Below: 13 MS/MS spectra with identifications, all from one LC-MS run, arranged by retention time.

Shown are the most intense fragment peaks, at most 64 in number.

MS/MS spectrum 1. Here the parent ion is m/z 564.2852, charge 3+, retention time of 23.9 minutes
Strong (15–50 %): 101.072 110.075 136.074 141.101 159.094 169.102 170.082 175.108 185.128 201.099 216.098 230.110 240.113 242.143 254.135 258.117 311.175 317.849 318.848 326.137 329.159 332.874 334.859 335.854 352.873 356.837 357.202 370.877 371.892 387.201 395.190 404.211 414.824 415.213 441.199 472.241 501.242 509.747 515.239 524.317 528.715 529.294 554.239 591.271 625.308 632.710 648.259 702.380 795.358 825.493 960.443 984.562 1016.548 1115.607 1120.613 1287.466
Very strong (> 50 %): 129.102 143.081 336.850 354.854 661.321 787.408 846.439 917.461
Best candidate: AGSMAASVVAGKEQEGAK
Reliability: 90%
Mass error: -1.1 ppm
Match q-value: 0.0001
Protein match: Predicted RNA binding protein, contains S1 domain (Cgl2043, Q8NNY4)
Residues: 183-200
Matched peaks:
mz,ion
404.211,y4
661.321,y6
846.439,y8
917.461,y9
1016.548,y10
1115.607,y11
216.098,b3
129.102,y1-H2O
515.239,y5-NH3
415.213,y8-NH3^2+
101.072,a2

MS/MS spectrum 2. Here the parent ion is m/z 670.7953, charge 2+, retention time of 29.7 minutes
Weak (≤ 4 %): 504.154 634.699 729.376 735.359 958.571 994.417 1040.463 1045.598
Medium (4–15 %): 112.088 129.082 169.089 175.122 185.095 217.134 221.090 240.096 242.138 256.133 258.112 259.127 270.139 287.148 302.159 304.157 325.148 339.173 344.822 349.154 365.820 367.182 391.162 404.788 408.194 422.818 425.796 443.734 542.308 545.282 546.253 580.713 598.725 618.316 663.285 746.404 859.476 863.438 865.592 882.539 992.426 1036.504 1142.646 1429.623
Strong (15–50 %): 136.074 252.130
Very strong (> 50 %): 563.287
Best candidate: YGQEQGDPFSGR
Reliability: 90%
Mass error: -2.4 ppm
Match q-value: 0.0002
Protein match: ATP-dependent zinc metalloprotease FtsH (ftsH, Q6M2F0)
Residues: 529-540
Matched peaks:
mz,ion
175.122,y1
563.287,y5
992.426,y9
221.090,b2
349.154,b3
663.285,b6
545.282,y5-H2O
112.088,imm. R-NH3
136.074,imm. Y

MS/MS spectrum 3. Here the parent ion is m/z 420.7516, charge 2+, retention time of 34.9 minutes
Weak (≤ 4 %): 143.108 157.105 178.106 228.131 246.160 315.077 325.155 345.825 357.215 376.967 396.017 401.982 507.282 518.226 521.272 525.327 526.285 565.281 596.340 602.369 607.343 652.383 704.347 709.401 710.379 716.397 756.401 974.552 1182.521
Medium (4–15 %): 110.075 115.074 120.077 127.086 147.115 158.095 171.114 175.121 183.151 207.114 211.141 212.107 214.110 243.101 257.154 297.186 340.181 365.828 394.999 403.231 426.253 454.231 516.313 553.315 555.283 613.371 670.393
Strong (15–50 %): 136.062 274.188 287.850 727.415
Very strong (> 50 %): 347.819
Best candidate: IGGPLEVR
Reliability: 99%
Mass error: +2.5 ppm
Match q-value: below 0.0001
Protein match: Homoserine dehydrogenase (hom, P08499)
Residues: 48-55
Matched peaks:
mz,ion
175.121,y1
274.188,y2
403.231,y3
516.313,y4
613.371,y5
670.393,y6
727.415,y7
171.114,b2
228.131,b3
158.095,y1-NH3
596.340,y5-NH3
652.383,y6-H2O
709.401,y7-H2O
710.379,y7-NH3
212.107,internal GGP

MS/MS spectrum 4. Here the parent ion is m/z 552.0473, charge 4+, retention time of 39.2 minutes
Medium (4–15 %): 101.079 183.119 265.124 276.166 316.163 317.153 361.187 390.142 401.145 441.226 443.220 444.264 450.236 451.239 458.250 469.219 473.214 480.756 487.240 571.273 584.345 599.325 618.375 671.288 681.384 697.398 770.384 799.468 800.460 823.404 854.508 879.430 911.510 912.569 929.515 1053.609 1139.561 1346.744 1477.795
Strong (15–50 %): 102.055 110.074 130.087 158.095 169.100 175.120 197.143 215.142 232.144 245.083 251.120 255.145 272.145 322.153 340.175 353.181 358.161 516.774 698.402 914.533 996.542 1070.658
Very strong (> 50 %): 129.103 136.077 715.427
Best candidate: KLDEIEDYEAKRPAFKPR
Reliability: 90%
Mass error: +0.5 ppm
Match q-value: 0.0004
Protein match: 3-isopropylmalate dehydratase small subunit (leuD, Q8NQV7)
Residues: 177-194
Matched peaks:
mz,ion
175.120,y1
183.119,y4^3+
618.375,y5
715.427,y6
1070.658,y9
1477.795,y12
158.095,y1-NH3
255.145,y2-NH3
698.402,y6-NH3
854.508,y7-NH3
358.161,internal LDE
444.264,internal PAFK
102.055,imm. E
136.077,imm. Y

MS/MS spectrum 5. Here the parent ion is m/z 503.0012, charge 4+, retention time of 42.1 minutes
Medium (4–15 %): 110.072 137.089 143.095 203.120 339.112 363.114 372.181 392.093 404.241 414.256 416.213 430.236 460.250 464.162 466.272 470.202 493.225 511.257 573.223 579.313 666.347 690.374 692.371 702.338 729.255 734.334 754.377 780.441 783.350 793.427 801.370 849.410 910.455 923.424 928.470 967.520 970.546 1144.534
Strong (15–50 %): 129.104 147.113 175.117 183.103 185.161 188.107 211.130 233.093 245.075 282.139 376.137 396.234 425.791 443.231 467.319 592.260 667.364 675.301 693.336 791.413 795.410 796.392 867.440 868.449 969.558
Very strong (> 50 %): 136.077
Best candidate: SALNTIGAHSEHTVMIGDR
Reliability: 90%
Mass error: -2.0 ppm
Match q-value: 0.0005
Protein match: Dihydroxyacetone phosphatase (hdpA, A4QFW4)
Residues: 189-207
Matched peaks:
mz,ion
175.117,y1
460.250,y4
690.374,y6
791.413,y7
928.470,y8
1144.534,y10
443.231,y4-NH3
910.455,y8-H2O
110.072,imm. H

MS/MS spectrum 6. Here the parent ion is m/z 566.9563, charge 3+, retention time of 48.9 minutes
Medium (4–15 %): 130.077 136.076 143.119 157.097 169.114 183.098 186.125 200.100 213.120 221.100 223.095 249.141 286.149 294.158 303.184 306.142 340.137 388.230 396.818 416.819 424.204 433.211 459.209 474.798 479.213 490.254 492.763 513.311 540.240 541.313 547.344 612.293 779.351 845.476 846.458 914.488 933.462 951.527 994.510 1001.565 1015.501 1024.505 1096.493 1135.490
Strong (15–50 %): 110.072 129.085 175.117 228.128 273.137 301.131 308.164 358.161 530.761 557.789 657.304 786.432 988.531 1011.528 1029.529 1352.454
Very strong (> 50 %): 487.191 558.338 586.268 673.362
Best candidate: HYGEVAQQLDGINVR
Reliability: 99%
Mass error: -0.9 ppm
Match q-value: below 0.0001
Protein match: Hypothetical membrane protein (Cgl2883, Q8NLQ6)
Residues: 262-276
Matched peaks:
mz,ion
175.117,y1
388.230,y3
558.338,y5
673.362,y6
786.432,y7
914.488,y8
301.131,b2
487.191,b4
586.268,b5
657.304,b6
129.085,y2-NH3^2+
541.313,y5-NH3
340.137,b3-H2O
273.137,a2
110.072,imm. H
136.076,imm. Y

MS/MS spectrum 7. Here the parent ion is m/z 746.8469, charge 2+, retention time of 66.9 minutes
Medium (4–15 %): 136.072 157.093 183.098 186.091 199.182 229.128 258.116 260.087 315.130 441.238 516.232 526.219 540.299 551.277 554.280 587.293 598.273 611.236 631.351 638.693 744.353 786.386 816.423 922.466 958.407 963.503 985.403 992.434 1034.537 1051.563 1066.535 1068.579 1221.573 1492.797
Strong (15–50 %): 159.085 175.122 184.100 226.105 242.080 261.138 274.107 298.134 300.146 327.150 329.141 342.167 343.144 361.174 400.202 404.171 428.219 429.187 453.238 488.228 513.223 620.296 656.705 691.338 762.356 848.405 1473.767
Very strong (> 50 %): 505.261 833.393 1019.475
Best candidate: TGDSIWAAADQMAR
Reliability: 90%
Mass error: +1.1 ppm
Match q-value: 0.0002
Protein match: Pyruvate dehydrogenase E1 component (aceE, Q8NNF6)
Residues: 635-648
Matched peaks:
mz,ion
175.122,y1
505.261,y4
620.296,y5
762.356,y7
833.393,y8
1019.475,y9
274.107,b3
229.128,y2-NH3
488.228,y4-NH3
744.353,y7-H2O
315.130,internal ADQ
400.202,internal WAAA

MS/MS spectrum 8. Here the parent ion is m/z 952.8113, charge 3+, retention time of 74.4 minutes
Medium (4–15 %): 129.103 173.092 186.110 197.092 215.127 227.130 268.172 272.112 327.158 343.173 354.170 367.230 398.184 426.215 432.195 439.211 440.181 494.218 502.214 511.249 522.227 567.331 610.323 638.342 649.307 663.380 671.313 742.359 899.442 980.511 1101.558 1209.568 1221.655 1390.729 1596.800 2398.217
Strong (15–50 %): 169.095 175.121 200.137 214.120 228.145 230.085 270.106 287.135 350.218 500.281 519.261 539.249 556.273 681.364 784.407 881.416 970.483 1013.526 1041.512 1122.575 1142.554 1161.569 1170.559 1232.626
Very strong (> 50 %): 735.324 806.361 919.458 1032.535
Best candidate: VNLDNVPLRAENMSAAEILASESQER
Reliability: 90%
Mass error: +1.3 ppm
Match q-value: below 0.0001
Protein match: Phosphoribosylformylglycinamidine synthase subunit PurL (purL, Q8NMI5)
Residues: 306-331
Matched peaks:
mz,ion
175.121,y1
519.261,y4
735.324,y6
806.361,y7
919.458,y8
1032.535,y9
1161.569,y10
1232.626,y11
1101.558,y20^2+
214.120,b2
556.273,b5
1221.655,b11
287.135,y2-NH3
1142.554,y21-NH3^2+
2398.217,y22-NH3
197.092,b2-NH3
539.249,b5-NH3
228.145,internal RA
567.331,internal PLRAE

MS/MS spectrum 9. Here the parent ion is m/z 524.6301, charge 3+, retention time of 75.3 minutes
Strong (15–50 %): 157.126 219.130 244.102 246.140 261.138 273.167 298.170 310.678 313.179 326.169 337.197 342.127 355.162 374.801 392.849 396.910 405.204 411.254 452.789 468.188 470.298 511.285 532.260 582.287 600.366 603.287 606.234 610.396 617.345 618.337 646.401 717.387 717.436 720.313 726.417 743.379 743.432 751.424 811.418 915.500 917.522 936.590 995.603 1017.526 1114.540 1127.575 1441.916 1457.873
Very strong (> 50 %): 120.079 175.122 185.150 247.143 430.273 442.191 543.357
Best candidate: VFVIPTNEELAIAR
Reliability: 90%
Mass error: -2.2 ppm
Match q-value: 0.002
Protein match: Acetate kinase (ackA, P77845)
Residues: 378-391
Matched peaks:
mz,ion
175.122,y1
430.273,y4
543.357,y5
915.500,y8
247.143,b2
442.191,internal PTNE
120.079,imm. F

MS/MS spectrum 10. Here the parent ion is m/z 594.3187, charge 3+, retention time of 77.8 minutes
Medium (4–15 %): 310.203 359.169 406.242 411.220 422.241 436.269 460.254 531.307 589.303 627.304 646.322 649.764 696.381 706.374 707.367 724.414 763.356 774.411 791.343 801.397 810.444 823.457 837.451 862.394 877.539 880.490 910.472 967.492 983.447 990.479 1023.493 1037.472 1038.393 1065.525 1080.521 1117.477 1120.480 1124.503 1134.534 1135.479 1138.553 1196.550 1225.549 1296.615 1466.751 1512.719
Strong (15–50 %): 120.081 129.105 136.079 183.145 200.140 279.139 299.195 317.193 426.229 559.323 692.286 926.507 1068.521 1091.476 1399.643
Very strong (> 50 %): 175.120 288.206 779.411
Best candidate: AKVPLSQMFGYVGDLR
Reliability: 90%
Mass error: +0.1 ppm
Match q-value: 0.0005
Protein match: Elongation factor G (fusA, Q8NT19)
Residues: 654-669
Matched peaks:
mz,ion
175.120,y1
288.206,y2
460.254,y4
559.323,y5
779.411,y7
200.140,b2
120.081,imm. F
136.079,imm. Y

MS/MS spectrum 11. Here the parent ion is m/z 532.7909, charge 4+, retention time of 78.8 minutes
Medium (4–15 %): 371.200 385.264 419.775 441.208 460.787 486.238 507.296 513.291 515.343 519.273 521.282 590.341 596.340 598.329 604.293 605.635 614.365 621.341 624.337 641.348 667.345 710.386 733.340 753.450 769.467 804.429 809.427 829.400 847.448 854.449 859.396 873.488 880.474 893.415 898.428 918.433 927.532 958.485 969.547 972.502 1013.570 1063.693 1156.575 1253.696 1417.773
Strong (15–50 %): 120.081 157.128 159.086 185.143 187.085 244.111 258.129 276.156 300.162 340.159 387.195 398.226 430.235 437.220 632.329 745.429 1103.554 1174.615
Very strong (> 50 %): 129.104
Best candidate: AGVLADALDKATEKLLNEEK
Reliability: 90%
Mass error: -3.7 ppm
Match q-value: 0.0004
Protein match: Isocitrate dehydrogenase [NADP] (icd, P50216)
Residues: 622-641
Matched peaks:
mz,ion
276.156,y2
632.329,y5
873.488,y7
1174.615,y10
1417.773,y12
598.329,b7
513.291,b11^2+
129.104,y1-H2O
387.195,y3-H2O

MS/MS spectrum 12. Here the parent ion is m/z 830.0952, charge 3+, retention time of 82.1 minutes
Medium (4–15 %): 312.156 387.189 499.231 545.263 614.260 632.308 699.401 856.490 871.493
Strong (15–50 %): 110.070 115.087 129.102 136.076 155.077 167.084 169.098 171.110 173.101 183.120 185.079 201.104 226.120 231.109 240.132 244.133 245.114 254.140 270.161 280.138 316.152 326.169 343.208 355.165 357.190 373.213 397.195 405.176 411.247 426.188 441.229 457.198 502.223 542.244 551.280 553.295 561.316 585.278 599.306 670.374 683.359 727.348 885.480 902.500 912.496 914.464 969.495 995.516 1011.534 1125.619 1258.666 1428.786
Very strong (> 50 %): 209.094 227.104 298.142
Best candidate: [Acetyl]-TTAAPQEFTAAVVEKFGHDVTVK
Reliability: 90%
Mass error: -0.3 ppm
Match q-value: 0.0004
Protein match: Alcohol dehydrogenase (Cgl2807, Q8NLX9)
Residues: 2-24
Matched peaks:
mz,ion
1258.666,y11
1428.786,y13
245.114,b2
316.152,b3
387.189,b4
129.102,y1-H2O
670.374,y12-H2O^2+
227.104,b2-H2O
298.142,b3-H2O
405.176,internal QEF
110.070,imm. H

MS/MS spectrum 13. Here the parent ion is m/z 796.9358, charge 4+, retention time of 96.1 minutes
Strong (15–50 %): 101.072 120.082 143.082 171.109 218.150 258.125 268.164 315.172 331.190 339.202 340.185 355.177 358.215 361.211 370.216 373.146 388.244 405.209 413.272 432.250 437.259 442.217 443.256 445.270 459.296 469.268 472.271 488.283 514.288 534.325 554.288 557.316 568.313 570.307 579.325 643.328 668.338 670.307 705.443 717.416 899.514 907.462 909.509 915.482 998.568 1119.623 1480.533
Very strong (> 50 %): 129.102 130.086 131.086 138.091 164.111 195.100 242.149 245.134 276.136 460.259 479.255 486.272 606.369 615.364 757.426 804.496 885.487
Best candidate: AAEKPFLQIVSGNPTDQEVAALTVVFAGLAK
Reliability: 90%
Mass error: -1.2 ppm
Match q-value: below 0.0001
Protein match: Acyl-CoA carboxylase subunit epsilon (Cgl0706, Q8NSG9)
Residues: 11-41
Matched peaks:
mz,ion
218.150,y2
459.296,y5
606.369,y6
705.443,y7
804.496,y8
143.082,b2
757.426,b7
885.487,b8
998.568,b9
129.102,y1-H2O
130.086,y1-NH3
479.255,b5-H2O
370.216,b7-H2O^2+
242.149,internal VAA
276.136,internal FAG
358.215,internal PFL
486.272,internal PFLQ
670.307,internal PTDQEV
101.072,imm. Q
120.082,imm. F

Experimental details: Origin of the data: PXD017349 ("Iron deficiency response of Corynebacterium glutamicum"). The sample was sourced from Corynebacterium glutamicum ATCC 13032. Conditions of this sample: strain: ATCC 13032; genotype: wild type; material: cells; medium: glucose minimal medium; time: late exponential phase; treatment: regular iron; dose: 36 µM iron. Digest: trypsin. Source instrument: TripleTOF 6600.